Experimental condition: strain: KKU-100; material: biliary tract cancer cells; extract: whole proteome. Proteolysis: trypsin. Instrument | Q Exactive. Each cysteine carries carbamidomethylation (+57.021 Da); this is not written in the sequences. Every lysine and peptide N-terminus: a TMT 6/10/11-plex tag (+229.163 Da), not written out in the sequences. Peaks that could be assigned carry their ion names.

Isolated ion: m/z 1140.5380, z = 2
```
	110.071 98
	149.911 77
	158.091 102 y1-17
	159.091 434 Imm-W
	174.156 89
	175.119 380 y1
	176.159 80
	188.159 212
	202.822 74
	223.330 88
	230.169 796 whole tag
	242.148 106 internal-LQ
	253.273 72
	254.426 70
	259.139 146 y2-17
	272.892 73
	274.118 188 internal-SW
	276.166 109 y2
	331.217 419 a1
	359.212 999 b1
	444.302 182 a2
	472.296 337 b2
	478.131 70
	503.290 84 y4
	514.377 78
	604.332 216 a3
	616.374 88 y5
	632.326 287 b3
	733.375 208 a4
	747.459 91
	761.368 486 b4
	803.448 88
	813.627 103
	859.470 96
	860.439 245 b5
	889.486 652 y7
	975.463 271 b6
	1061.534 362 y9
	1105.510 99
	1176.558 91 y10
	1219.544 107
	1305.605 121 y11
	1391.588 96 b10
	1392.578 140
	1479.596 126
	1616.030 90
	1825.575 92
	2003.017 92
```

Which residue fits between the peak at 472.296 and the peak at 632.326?
The interval measures 160.030 and matches cysteine (C) with carbamidomethylation, residue mass 160.031.

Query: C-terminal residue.
Arginine (R).

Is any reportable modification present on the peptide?
Nope.

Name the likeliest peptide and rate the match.
ELCEVDEDGDSWLQVTR, very high, 99%

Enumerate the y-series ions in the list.
y1, y2, y4, y5, y7, y9, y10 and y11.

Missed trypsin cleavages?
Zero missed sites.

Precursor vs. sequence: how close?
Against the calculated m/z of 1140.5362, the error is +1.6 ppm.

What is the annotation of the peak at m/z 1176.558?
The peak at m/z 1176.558 is y10: the last 10 residues (DGDSWLQVTR), charge 1+.